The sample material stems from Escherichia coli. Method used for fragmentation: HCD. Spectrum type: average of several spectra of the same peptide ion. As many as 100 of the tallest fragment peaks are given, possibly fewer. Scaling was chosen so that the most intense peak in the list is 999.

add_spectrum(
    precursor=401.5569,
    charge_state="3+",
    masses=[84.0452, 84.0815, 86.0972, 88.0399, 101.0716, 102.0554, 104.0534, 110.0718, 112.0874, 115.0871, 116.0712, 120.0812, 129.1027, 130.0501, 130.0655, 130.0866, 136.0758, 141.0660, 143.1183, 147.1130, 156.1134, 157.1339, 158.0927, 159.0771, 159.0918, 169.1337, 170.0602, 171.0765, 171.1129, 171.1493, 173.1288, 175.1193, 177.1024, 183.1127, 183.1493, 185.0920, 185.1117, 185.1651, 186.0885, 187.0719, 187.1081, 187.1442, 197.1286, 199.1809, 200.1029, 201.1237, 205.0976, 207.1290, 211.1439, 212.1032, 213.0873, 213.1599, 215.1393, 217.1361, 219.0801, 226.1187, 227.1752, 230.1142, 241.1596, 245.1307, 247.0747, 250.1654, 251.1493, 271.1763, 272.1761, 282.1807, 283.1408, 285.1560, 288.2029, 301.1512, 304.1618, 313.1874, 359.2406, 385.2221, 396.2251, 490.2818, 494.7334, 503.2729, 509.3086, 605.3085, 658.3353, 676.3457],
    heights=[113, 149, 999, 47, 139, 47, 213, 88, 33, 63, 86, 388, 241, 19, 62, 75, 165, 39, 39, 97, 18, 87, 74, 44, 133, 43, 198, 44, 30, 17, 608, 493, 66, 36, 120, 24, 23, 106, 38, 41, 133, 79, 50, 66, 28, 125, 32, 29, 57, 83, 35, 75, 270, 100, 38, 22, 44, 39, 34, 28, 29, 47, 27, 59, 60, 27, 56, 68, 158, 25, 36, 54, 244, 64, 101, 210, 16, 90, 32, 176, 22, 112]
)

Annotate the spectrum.
y(1) 175.1193
y(2) 288.2029
y(3) 359.2406
y(4) 490.2818
y(5) 605.3085
y(6) 676.3457
b(3) 313.1874
y(1)-NH3 158.0927
y(2)-NH3 271.1763
y(6)-H2O 658.3353
b(4)-H2O 396.2251
b(5)-H2O 509.3086
a(2) 157.1339
internal-AQT-H2O 283.1408
internal-AQT 301.1512
imm(Q-NH3) 84.0452
imm(L/I) 86.0972
imm(D) 88.0399
imm(Q) 101.0716
imm(M) 104.0534
imm(R-NH3) 112.0874

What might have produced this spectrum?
{"LAQTIADMALR": 0.99}